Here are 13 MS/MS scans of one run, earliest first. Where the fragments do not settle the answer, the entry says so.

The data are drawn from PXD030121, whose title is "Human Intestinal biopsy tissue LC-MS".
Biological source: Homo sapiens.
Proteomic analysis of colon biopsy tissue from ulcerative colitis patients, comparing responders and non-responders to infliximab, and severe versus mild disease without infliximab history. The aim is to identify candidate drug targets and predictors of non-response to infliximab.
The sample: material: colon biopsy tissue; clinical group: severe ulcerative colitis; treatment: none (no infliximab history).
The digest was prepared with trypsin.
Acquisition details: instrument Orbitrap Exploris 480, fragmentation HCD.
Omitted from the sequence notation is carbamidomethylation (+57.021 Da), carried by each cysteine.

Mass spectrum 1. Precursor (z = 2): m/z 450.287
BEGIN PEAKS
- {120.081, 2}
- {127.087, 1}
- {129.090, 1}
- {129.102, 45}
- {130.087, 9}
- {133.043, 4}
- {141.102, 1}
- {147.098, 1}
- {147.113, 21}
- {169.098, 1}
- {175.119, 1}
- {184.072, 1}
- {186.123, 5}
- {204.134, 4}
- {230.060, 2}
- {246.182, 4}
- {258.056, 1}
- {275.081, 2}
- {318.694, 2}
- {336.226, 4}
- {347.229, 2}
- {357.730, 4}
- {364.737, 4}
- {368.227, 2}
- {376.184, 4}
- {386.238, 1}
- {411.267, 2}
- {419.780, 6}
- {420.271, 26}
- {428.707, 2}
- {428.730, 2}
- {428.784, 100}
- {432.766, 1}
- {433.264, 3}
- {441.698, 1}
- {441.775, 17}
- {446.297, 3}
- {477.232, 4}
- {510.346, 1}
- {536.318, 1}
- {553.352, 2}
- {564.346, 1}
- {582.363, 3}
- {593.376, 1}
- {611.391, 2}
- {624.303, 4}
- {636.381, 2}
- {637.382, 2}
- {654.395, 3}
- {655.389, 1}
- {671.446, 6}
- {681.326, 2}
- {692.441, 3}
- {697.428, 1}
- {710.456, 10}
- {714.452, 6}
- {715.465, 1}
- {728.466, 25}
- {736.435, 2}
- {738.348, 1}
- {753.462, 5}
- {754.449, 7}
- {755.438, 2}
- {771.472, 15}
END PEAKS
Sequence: KGPK(carb)VTVK (prob. 75%) or K(carb)GPKVTVK (prob. 10%)
Labelled peaks, assuming the first: 147.113 [y1 +K], 246.182 [y2 +V], 347.229 [y3 +T], 446.297 [y4 +V], 714.452 [y6 +PK(carb)], 357.730 [y6^2], 771.472 [y7 +G], 386.238 [y7^2], 186.123 [b2 +KG], 553.352 [b5 +PK(carb)V], 654.395 [b6 +T], 753.462 [b7 +V], 129.102 [y1-H2O], 130.087 [y1-NH3], 697.428 [y6-NH3], 754.449 [y7-NH3], 169.098 [b2-NH3], 536.318 [b5-NH3], 636.381 [b6-H2O], 318.694 [b6-H2O^2], 736.435 [b7-NH3], 368.227 [b7-H2O^2], 441.775 [parent-NH3^2]

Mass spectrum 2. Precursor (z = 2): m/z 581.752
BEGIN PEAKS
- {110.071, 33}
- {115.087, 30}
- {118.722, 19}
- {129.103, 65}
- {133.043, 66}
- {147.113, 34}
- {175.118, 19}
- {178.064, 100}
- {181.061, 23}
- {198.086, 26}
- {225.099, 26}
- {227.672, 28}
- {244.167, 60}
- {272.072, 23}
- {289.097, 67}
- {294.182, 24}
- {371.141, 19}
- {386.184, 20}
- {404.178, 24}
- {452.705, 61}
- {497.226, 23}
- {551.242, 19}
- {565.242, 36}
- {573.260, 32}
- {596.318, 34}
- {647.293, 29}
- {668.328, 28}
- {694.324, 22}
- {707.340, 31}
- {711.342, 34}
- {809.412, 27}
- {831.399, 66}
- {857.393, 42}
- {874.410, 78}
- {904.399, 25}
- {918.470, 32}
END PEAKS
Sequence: CQYDSK(carb)YR (prob. 85%)
Labelled peaks: 175.118 [y1 +R], 596.318 [y4 +SK(carb)Y], 711.342 [y5 +D], 874.410 [y6 +Y], 289.097 [b2 +CQ], 694.324 [y5-NH3], 857.393 [y6-NH3], 272.072 [b2-NH3], 133.043 [a1]

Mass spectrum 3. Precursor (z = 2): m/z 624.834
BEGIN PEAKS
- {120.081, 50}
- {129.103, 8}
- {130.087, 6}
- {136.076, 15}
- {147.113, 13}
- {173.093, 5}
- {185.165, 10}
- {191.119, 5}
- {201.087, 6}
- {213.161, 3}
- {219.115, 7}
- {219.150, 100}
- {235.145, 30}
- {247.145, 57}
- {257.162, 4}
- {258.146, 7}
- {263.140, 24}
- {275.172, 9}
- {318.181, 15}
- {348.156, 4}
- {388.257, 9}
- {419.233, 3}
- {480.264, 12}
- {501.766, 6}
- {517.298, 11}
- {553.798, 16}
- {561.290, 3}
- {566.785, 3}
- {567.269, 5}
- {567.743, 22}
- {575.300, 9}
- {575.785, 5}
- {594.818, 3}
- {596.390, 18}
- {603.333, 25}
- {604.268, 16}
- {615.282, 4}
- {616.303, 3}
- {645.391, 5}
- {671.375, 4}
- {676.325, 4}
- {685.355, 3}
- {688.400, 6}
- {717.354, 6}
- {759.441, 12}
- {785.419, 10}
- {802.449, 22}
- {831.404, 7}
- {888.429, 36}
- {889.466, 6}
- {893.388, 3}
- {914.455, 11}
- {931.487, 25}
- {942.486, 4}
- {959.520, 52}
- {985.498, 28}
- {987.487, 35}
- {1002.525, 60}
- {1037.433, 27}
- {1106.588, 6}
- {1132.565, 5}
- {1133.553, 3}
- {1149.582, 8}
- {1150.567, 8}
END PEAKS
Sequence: VFAENK(carb)EIQK (prob. 90%)
Labelled peaks: 147.113 [y1 +K], 275.172 [y2 +Q], 388.257 [y3 +I], 517.298 [y4 +E], 688.400 [y5 +K(carb)], 802.449 [y6 +N], 931.487 [y7 +E], 1002.525 [y8 +A], 501.766 [y8^2], 575.300 [y9^2 +F], 247.145 [b2 +VF], 318.181 [b3 +A], 129.103 [y1-H2O], 130.087 [y1-NH3], 257.162 [y2-H2O], 258.146 [y2-NH3], 671.375 [y5-NH3], 785.419 [y6-NH3], 914.455 [y7-NH3], 985.498 [y8-NH3], 1132.565 [y9-NH3], 566.785 [y9-NH3^2], 219.150 [a2], 173.093 [internal-AE-CO], 191.119 [internal-FA-CO], 201.087 [internal-AE], 219.115 [internal-FA], 348.156 [internal-FAE], 120.081 [F immonium]

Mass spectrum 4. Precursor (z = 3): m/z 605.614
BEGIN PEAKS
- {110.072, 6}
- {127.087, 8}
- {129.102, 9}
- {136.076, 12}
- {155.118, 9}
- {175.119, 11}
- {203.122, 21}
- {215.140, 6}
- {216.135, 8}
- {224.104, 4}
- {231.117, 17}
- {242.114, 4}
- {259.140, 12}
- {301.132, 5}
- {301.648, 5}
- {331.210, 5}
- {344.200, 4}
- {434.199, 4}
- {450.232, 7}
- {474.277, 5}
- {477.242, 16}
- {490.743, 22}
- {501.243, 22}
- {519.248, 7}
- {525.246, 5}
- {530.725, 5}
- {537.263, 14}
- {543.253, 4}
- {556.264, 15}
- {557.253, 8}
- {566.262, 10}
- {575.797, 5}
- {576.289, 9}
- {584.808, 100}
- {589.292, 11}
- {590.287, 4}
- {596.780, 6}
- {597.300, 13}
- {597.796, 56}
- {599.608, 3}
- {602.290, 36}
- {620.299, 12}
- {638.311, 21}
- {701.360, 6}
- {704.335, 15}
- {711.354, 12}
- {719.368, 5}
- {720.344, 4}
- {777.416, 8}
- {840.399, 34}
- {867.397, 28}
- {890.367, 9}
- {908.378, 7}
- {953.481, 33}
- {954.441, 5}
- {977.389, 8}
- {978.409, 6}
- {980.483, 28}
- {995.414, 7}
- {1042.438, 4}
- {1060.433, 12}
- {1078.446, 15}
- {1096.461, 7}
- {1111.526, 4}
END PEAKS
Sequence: no reliable match

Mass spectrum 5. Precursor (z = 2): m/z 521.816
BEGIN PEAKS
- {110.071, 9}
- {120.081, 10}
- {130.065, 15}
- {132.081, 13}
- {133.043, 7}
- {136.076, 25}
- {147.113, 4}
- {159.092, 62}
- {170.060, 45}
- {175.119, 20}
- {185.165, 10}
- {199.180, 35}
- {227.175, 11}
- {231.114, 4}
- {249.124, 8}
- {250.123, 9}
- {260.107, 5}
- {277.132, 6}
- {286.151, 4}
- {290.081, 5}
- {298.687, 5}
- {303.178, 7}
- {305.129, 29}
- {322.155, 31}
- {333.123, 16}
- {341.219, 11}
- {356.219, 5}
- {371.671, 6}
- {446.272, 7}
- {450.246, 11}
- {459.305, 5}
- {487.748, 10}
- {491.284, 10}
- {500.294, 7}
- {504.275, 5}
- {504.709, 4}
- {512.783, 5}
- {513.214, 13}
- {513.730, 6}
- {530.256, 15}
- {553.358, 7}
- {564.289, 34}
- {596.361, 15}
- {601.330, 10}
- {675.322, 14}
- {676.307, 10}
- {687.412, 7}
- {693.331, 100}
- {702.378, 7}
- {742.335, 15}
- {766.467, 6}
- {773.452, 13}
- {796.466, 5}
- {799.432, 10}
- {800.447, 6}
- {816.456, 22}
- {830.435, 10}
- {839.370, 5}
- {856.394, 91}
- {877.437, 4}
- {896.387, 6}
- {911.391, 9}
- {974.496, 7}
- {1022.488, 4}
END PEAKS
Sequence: LIELQAGK(carb)K (prob. 40%)
Labelled peaks: 147.113 [y1 +K], 446.272 [y4 +AGK(carb)], 687.412 [y6 +LQ], 816.456 [y7 +E], 227.175 [b2 +LI], 356.219 [b3 +E], 799.432 [y7-NH3], 199.180 [a2]

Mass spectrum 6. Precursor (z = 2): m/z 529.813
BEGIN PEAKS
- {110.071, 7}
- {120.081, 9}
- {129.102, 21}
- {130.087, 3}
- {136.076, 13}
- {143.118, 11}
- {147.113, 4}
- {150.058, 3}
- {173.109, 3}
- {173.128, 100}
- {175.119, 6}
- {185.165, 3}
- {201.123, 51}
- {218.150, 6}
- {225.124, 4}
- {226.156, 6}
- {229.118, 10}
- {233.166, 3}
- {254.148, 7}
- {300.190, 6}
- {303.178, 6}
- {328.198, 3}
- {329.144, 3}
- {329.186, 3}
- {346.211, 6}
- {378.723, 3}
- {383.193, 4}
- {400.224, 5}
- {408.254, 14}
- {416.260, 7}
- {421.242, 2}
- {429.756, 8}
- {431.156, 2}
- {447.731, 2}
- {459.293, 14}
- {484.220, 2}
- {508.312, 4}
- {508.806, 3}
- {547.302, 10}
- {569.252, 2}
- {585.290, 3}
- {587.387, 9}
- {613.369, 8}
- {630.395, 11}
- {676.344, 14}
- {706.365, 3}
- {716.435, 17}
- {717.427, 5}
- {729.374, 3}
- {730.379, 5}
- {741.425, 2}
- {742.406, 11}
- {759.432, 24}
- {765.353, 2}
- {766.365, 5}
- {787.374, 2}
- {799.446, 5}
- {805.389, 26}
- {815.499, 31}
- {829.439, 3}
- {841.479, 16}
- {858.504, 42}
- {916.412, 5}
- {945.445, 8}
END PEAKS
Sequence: SIVEK(carb)IQAK (prob. 85%)
Labelled peaks: 147.113 [y1 +K], 218.150 [y2 +A], 346.211 [y3 +Q], 459.293 [y4 +I], 630.395 [y5 +K(carb)], 759.432 [y6 +E], 858.504 [y7 +V], 429.756 [y7^2], 201.123 [b2 +SI], 300.190 [b3 +V], 841.479 [b7], 421.242 [b7^2], 129.102 [y1-H2O], 130.087 [y1-NH3], 328.198 [y3-H2O], 329.186 [y3-NH3], 613.369 [y5-NH3], 741.425 [y6-H2O], 742.406 [y6-NH3], 173.128 [a2], 229.118 [internal-VE]

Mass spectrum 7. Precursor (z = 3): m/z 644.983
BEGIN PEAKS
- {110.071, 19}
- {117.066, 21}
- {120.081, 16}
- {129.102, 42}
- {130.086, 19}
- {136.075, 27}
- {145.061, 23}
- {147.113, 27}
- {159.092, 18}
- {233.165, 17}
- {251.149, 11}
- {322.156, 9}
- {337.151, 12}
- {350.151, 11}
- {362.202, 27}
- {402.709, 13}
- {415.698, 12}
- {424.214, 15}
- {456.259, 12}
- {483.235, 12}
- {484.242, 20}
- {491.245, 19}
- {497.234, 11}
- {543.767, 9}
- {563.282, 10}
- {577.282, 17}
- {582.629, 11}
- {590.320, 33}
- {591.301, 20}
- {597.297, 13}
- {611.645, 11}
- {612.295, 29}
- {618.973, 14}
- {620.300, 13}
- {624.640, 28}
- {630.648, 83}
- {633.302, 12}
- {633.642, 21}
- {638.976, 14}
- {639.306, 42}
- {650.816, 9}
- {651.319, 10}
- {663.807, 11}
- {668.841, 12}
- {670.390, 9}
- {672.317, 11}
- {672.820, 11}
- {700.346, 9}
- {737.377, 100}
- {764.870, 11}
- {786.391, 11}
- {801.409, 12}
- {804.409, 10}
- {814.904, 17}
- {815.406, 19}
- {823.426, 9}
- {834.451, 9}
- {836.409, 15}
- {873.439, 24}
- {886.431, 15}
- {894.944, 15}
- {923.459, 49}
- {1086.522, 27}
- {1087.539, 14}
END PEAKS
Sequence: GSGSK(carb)HLHYWFVESQK (prob. 70%)
Labelled peaks: 147.113 [y1 +K], 362.202 [y3 +SQ], 491.245 [y4 +E], 590.320 [y5 +V], 737.377 [y6 +F], 923.459 [y7 +W], 1086.522 [y8 +Y], 543.767 [y8^2], 612.295 [y9^2 +H], 668.841 [y10^2 +L], 894.944 [y14^2], 145.061 [b2 +GS], 424.214 [b8^2], 672.317 [b11^2 +YWF], 129.102 [y1-H2O], 130.086 [y1-NH3], 886.431 [y14-NH3^2], 415.698 [b8-NH3^2], 497.234 [b9-NH3^2], 663.807 [b11-NH3^2], 117.066 [a2], 638.976 [parent-H2O^3], 639.306 [parent-NH3^3], 251.149 [internal-HL], 322.156 [internal-YW-CO], 350.151 [internal-YW], 110.071 [H immonium], 120.081 [F immonium], 136.075 [Y immonium], 159.092 [W immonium], 672.820 [b11^2 M+1]

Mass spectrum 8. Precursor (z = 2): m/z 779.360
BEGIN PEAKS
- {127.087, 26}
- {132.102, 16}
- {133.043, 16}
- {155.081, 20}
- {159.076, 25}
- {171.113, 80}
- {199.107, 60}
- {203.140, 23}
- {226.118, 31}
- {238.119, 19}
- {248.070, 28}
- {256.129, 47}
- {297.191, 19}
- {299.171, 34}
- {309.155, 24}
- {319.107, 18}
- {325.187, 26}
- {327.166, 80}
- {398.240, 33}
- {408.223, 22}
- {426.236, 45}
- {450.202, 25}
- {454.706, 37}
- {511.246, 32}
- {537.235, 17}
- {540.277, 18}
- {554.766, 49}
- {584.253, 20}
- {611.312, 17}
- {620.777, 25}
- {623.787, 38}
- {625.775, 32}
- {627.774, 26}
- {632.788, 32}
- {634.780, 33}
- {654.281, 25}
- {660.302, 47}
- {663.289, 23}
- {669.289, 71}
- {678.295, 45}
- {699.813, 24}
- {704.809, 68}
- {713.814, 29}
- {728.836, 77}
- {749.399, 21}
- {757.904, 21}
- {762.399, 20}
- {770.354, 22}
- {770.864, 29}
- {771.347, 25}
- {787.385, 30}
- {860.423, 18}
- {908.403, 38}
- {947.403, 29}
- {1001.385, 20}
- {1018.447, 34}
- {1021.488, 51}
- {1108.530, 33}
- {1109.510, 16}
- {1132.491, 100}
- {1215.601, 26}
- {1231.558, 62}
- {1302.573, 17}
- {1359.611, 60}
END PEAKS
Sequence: TPGAVNACHLSCSAL (prob. 99%)
Labelled peaks: 132.102 [y1 +L], 203.140 [y2 +A], 450.202 [y4 +CS], 537.235 [y5 +S], 787.385 [y7 +HL], 947.403 [y8 +C], 1018.447 [y9 +A], 1132.491 [y10 +N], 1231.558 [y11 +V], 1359.611 [y13 +GA], 728.836 [y14^2 +P], 199.107 [b2 +TP], 256.129 [b3 +G], 327.166 [b4 +A], 426.236 [b5 +V], 540.277 [b6 +N], 611.312 [b7 +A], 771.347 [b8 +C], 908.403 [b9 +H], 454.706 [b9^2], 1021.488 [b10 +L], 511.246 [b10^2], 1108.530 [b11 +S], 554.766 [b11^2], 634.780 [b12^2 +C], 678.295 [b13^2 +S], 713.814 [b14^2 +A], 238.119 [b3-H2O], 309.155 [b4-H2O], 408.223 [b5-H2O], 625.775 [b12-H2O^2], 669.289 [b13-H2O^2], 704.809 [b14-H2O^2], 171.113 [a2], 299.171 [a4], 398.240 [a5], 770.354 [parent-H2O^2], 127.087 [internal-PG-CO], 155.081 [internal-PG], 159.076 [internal-SA], 226.118 [internal-PGA], 248.070 [internal-SC], 319.107 [internal-CSA], 325.187 [internal-PGAV], 133.043 [C(cam) immonium]

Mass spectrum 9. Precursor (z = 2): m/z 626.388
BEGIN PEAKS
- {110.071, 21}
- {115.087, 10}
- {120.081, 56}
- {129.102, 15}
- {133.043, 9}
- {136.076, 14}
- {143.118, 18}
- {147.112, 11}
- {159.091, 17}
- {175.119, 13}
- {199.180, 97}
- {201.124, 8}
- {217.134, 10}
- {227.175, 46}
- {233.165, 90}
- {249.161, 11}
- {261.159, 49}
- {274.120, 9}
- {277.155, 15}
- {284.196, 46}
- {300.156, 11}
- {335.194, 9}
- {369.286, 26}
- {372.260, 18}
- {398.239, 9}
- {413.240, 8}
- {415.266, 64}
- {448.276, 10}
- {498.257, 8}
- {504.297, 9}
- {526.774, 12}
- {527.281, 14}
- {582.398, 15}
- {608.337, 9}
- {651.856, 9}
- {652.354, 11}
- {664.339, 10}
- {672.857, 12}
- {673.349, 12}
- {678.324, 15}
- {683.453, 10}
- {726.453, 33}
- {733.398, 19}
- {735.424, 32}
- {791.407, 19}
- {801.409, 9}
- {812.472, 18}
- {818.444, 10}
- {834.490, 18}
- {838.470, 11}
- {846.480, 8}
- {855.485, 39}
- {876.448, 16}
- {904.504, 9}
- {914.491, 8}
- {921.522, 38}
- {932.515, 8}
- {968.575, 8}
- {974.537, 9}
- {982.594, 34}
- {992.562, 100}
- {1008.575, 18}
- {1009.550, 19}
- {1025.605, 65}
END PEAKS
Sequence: LLGIETPLPK(carb)K (prob. 90%)
Labelled peaks: 147.112 [y1 +K], 415.266 [y3 +PK(carb)], 726.453 [y6 +TPL], 855.485 [y7 +E], 968.575 [y8 +I], 1025.605 [y9 +G], 227.175 [b2 +LL], 284.196 [b3 +G], 129.102 [y1-H2O], 398.239 [y3-NH3], 838.470 [y7-NH3], 1008.575 [y9-NH3], 504.297 [y9-H2O^2], 199.180 [a2], 300.156 [internal-GIE], 413.240 [internal-LGIE]

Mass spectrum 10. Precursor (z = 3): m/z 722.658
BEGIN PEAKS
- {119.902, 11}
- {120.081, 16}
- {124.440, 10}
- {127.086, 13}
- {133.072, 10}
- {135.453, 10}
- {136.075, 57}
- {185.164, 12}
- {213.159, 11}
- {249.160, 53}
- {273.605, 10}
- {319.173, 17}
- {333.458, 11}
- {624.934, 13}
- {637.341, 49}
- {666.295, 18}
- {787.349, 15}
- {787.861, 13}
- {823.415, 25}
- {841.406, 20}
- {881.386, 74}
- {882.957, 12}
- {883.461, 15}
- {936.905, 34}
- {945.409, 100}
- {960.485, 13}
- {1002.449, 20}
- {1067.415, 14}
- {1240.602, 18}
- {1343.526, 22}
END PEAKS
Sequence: YLQGMLEAGEGGDWPGPGGPR with a sodium ion in place of a proton (+21.982 Da) (unlocalised) (prob. 40%)
Labelled peaks: 637.341 [y7], 319.173 [y7^2], 823.415 [y8 +W], 787.349 [y16^2], 881.386 [y18^2 +GM], 945.409 [y19^2 +Q], 936.905 [y19-NH3^2], 249.160 [a2], 136.075 [Y immonium]

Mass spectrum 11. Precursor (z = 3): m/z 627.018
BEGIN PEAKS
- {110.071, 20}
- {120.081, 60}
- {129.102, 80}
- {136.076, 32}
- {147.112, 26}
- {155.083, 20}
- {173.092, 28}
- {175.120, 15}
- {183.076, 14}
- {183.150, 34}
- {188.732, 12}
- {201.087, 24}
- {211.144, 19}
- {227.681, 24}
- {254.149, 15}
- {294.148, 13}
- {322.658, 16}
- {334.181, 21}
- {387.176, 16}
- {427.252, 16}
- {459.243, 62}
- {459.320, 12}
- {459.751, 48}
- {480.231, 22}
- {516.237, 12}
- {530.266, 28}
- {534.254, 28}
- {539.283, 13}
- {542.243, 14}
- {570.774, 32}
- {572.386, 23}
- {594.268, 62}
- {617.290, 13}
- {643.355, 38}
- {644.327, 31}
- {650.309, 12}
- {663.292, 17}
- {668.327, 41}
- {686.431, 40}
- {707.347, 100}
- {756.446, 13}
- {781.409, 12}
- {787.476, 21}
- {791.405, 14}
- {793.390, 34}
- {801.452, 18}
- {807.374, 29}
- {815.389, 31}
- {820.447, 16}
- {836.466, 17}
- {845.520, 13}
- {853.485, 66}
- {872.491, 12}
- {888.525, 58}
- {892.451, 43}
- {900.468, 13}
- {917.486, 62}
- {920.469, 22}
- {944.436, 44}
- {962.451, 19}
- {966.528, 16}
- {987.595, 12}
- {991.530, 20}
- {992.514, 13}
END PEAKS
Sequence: FKGPFTDVVTTNLK(carb)LR (prob. 40%)
Labelled peaks: 175.120 [y1 +R], 572.386 [y4 +LK(carb)L], 686.431 [y5 +N], 787.476 [y6 +T], 888.525 [y7 +T], 987.595 [y8 +V], 793.390 [b7], 892.451 [b8 +V], 991.530 [b9 +V], 643.355 [y11-NH3^2], 120.081 [F immonium]

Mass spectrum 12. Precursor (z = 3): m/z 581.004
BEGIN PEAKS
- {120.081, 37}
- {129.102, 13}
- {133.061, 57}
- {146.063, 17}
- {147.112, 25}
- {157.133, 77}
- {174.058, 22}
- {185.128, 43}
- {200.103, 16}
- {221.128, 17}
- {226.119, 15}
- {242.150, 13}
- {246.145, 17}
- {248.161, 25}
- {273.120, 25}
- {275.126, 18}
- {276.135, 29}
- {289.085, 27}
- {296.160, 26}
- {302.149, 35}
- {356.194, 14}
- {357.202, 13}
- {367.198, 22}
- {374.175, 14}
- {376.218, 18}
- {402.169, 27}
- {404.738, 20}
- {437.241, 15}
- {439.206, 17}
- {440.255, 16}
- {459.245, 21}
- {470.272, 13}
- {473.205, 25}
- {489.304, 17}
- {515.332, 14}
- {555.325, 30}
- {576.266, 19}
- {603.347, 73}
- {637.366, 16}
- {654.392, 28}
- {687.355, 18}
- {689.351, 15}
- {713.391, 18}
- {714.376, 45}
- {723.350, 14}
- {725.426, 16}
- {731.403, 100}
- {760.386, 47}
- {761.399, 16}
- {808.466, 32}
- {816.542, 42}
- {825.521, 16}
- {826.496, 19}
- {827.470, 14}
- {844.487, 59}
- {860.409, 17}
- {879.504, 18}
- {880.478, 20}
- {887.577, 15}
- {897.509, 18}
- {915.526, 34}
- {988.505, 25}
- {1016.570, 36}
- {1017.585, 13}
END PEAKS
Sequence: ALAK(carb)QVATALQNLQTK (prob. 85%)
Labelled peaks: 147.112 [y1 +K], 248.161 [y2 +T], 376.218 [y3 +Q], 489.304 [y4 +L], 603.347 [y5 +N], 731.403 [y6 +Q], 844.487 [y7 +L], 915.526 [y8 +A], 1016.570 [y9 +T], 185.128 [b2 +AL], 555.325 [b5 +AK(carb)Q], 654.392 [b6 +V], 725.426 [b7 +A], 897.509 [b9 +TA], 129.102 [y1-H2O], 713.391 [y6-H2O], 714.376 [y6-NH3], 357.202 [y6-H2O^2], 827.470 [y7-NH3], 637.366 [b6-NH3], 808.466 [b8-H2O], 404.738 [b8-H2O^2], 879.504 [b9-H2O], 880.478 [b9-NH3], 440.255 [b9-H2O^2], 157.133 [a2], 242.150 [internal-LQ], 356.194 [internal-LQN], 470.272 [internal-AK(carb)QV]

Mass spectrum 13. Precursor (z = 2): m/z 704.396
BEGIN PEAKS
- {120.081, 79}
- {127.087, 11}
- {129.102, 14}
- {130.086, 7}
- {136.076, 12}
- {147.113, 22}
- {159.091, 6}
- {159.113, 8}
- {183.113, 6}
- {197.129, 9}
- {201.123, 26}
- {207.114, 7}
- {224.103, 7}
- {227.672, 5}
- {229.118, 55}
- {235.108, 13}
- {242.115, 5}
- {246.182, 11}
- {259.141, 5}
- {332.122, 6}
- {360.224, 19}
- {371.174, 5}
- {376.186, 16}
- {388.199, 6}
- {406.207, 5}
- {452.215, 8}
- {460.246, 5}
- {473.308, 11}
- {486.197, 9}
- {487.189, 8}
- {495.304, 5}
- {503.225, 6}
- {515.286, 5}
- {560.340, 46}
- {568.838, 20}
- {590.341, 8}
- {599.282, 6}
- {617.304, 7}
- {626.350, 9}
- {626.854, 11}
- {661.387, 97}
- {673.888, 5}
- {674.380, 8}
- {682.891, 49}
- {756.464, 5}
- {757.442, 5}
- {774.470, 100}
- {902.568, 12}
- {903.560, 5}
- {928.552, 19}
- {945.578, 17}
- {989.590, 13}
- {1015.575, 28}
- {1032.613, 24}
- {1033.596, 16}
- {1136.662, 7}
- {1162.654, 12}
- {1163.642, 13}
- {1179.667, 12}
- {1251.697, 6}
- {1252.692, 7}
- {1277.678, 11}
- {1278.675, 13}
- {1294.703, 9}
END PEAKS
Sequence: IDFSK(carb)LTSLNVK (prob. 90%)
Labelled peaks: 147.113 [y1 +K], 246.182 [y2 +V], 360.224 [y3 +N], 473.308 [y4 +L], 560.340 [y5 +S], 661.387 [y6 +T], 774.470 [y7 +L], 945.578 [y8 +K(carb)], 1032.613 [y9 +S], 1179.667 [y10 +F], 590.341 [y10^2], 1294.703 [y11 +D], 229.118 [b2 +ID], 376.186 [b3 +F], 129.102 [y1-H2O], 130.086 [y1-NH3], 756.464 [y7-H2O], 757.442 [y7-NH3], 928.552 [y8-NH3], 1015.575 [y9-NH3], 1162.654 [y10-NH3], 1277.678 [y11-NH3], 201.123 [a2], 207.114 [internal-FS-CO], 235.108 [internal-FS], 259.141 [internal-SK(carb)], 388.199 [internal-FSK(carb)-H2O], 406.207 [internal-FSK(carb)], 120.081 [F immonium], 1278.675 [y11-NH3 M+1]